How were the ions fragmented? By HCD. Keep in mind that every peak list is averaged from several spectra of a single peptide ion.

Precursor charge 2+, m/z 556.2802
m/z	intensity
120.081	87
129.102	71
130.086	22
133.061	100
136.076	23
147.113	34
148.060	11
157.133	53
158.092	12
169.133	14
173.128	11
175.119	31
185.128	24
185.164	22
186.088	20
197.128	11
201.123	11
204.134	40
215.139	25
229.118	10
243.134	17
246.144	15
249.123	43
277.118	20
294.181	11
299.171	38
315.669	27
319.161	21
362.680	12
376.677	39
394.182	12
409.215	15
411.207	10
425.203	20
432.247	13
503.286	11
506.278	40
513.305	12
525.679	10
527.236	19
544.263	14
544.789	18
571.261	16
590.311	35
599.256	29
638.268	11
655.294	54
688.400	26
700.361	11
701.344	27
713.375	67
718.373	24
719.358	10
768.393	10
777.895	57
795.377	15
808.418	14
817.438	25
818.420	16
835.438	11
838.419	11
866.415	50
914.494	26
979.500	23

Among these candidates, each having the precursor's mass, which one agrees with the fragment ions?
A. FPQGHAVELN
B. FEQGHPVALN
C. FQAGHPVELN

(B)

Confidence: 0.99
Fragment matches: 133.06 [y1] | 246.14 [y2] | 513.31 [y5] | 835.44 [y8] | 277.12 [b2] | 599.26 [b5] | 795.38 [b7] | 866.42 [b8] | 979.50 [b9] | 229.12 [y2-NH3] | 299.17 [y3-H2O] | 818.42 [y8-NH3] | 249.12 [a2] | 571.26 [a5] | 838.42 [a8] | 120.08 [imm F]